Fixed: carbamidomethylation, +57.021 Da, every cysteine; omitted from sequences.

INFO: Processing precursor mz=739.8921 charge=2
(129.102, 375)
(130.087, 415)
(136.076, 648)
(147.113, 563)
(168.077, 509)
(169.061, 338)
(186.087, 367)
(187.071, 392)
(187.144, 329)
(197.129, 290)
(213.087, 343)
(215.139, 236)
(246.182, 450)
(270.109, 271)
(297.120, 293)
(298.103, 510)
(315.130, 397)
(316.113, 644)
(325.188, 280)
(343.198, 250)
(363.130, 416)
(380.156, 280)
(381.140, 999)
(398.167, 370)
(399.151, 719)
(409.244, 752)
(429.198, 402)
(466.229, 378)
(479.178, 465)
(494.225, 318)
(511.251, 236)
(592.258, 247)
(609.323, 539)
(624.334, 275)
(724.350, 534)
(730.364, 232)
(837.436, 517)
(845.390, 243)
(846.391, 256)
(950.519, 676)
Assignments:
| m/z | ion |
|---|---|
| 129.102 | y1-H2O |
| 130.087 | y1-NH3 |
| 136.076 | immonium Y |
| 147.113 | y1 |
| 168.077 | b2-H2O |
| 169.061 | b2-NH3 |
| 186.087 | b2 |
| 187.071 | GE internal |
| 187.144 | TI-CO internal |
| 197.129 | TI-H2O internal |
| 215.139 | TI internal |
| 246.182 | y2 |
| 297.120 | b3-H2O |
| 298.103 | b3-NH3 |
| 315.130 | b3 |
| 316.113 | DAE internal |
| 398.167 | b4-H2O |
| 399.151 | b4-NH3 |
| 409.244 | y3 |
| 429.198 | IDAE internal |
| 479.178 | DAEY internal |
| 511.251 | b5-H2O |
| 609.323 | y5 |
| 624.334 | b6-H2O |
| 724.350 | y6 |
| 837.436 | y7 |
| 950.519 | y8 |
Leading candidate: QGETILIDAEYVK
Reliability: 0.99
Modified residues: none; Molecular formula: C66H107N15O23; Theoretical neutral mass: 1477.7664 Da; Mass error: +2.2 ppm; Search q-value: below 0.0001; From protein: ATP-dependent protease ATPase subunit HslU (hslU, B4F171); Location: 417-429; Protein's organism: Proteus mirabilis; Observed mass: 1477.770 Da

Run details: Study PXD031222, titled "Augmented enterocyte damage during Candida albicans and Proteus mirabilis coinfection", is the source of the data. Organisms in this study: Candida albicans and Proteus mirabilis HI4320. Recorded for this sample: strain: HI4320; medium: KBM cell culture medium; treatment: none (unconditioned medium); time: 5 h. Protein cleavage by trypsin. Source instrument: Q Exactive HF.